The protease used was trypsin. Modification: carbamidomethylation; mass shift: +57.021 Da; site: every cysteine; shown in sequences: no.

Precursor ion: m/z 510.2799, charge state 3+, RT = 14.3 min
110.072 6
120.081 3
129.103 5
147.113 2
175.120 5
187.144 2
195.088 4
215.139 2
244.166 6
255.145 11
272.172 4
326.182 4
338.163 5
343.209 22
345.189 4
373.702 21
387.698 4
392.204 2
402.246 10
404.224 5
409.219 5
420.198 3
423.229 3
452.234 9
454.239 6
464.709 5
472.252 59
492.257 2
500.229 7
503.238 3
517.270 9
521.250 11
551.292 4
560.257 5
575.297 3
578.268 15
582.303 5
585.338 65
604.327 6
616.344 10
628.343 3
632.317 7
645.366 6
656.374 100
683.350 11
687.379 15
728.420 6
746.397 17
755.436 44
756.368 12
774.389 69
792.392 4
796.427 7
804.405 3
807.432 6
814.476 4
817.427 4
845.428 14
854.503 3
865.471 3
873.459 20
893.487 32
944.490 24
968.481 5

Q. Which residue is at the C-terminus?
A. Arginine, R.

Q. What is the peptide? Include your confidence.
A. GPQHTGPVVALEAPR
Confidence: firm

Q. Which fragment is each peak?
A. immonium H (110.07), y1 (175.12), a3 (255.15), y2 (272.17), y3-NH3 (326.18), b7^2 (338.16), y3 (343.21), b8^2 (387.70), a4 (392.20), b4 (420.20), y4-H2O (454.24), y4 (472.25), b5-H2O (503.24), b5 (521.25), b6-H2O (560.26), b6 (578.27), y5 (585.34), y6 (656.37), a8 (746.40), y7 (755.44), b8-H2O (756.37), b8 (774.39), y8 (854.50), b9 (873.46), b10 (944.49)

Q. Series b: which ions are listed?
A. b4, b5, b6, b7, b8, b9 and b10.